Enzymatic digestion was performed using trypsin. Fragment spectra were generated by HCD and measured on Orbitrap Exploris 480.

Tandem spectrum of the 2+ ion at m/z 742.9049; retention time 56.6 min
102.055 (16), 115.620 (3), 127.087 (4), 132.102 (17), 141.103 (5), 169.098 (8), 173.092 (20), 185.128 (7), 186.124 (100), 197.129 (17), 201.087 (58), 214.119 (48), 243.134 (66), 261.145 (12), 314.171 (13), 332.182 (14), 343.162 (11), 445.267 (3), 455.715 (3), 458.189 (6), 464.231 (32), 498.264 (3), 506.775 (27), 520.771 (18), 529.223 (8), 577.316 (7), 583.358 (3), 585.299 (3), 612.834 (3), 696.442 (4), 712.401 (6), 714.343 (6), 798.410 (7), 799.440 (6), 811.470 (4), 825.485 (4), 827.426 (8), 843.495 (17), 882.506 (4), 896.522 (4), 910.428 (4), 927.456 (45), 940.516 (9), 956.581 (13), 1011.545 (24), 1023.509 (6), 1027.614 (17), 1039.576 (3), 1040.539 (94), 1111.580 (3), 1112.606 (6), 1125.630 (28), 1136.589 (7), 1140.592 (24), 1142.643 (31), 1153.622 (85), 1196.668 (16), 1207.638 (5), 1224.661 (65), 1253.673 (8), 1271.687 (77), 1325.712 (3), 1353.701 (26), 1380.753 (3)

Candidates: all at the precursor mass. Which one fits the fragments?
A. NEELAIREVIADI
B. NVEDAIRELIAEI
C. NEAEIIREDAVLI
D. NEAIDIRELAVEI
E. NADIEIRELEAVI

The peptide is NVEDAIRELIAEI (B). Matches (b and y ions) = 2 for A, 23 for B, 2 for C, 5 for D and 2 for E.

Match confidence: firm, 99%
Peak assignments: [(102.055, "immonium E"), (132.102, "y1+"), (173.092, "AE-CO internal"), (185.128, "AI internal"), (186.124, "a2+"), (201.087, "AE internal"), (214.119, "b2+"), (243.134, "y2-H2O+"), (261.145, "y2+"), (314.171, "y3-H2O+"), (332.182, "y3+"), (343.162, "b3+"), (445.267, "y4+"), (455.715, "b8-NH3++"), (458.189, "b4+"), (464.231, "b8++"), (520.771, "b9++"), (529.223, "b5+"), (577.316, "b10++"), (612.834, "b11++"), (798.410, "b7+"), (825.485, "y7-H2O+"), (843.495, "y7+"), (910.428, "b8-NH3+"), (927.456, "b8+"), (956.581, "y8+"), (1023.509, "b9-NH3+"), (1027.614, "y9+"), (1040.539, "b9+"), (1125.630, "a10+"), (1136.589, "b10-NH3+"), (1142.643, "y10+"), (1153.622, "b10+"), (1196.668, "a11+"), (1207.638, "b11-NH3+"), (1224.661, "b11+"), (1253.673, "y11-H2O+"), (1271.687, "y11+"), (1325.712, "a12+"), (1353.701, "b12+")]